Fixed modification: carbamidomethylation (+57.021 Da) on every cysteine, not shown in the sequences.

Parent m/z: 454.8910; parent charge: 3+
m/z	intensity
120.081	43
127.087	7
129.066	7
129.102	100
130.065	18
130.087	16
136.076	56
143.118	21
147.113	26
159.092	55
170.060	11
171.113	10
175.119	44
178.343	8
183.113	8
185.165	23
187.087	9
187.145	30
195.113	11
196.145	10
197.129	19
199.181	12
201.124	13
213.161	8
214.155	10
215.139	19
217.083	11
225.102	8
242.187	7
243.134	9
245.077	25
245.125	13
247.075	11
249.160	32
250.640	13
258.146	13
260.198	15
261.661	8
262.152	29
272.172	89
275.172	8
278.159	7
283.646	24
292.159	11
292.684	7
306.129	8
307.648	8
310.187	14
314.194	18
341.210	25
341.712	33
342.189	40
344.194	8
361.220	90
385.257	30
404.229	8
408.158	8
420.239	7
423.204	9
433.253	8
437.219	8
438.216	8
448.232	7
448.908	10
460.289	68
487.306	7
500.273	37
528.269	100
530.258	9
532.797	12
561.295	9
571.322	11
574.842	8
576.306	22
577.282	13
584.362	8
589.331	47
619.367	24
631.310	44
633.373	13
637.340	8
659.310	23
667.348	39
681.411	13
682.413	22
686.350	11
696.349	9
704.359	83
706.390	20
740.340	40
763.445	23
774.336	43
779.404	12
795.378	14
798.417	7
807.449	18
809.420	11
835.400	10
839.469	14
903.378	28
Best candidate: RGGAWMDEVVSR
Estimated probability: 0.99
Elemental formula: C57H91N19O18S | Calculated monoisotopic mass: 1361.6510 Da | Mass error: +0.1 ppm | Cleavages seen: 8 of 11 | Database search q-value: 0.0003 | Stretches of unproven order: R1-A4
Interpreted peaks: 528.269 = b5, 361.220 = y3, 704.359 = y6, 460.289 = y4, 159.092 = immonium W, 589.331 = y5, 631.310 = a6, 175.119 = y1, 774.336 = b7, 342.189 = b4, 500.273 = a5, 262.152 = y2, 903.378 = b8, 659.310 = b6, 314.194 = a4, 245.125 = y2-NH3, 571.322 = y5-H2O, 686.350 = y6-H2O, 835.400 = y7, 344.194 = y3-NH3

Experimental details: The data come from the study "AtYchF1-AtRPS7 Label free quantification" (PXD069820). Species: Arabidopsis thaliana. Label-free proteomics of Arabidopsis seedlings overexpressing AtYchF1 or AtRPS7 in their respective knockdown mutant backgrounds. Lines expressing interaction-deficient mutant forms are included to assess the functional significance of the YchF1–RPS7 interaction, with Columbia wild type as a control. Recorded for this sample: material: whole seedlings; time: 11 days old. The protease here was trypsin. MS2 spectra: HCD, acquired on Orbitrap Fusion Lumos.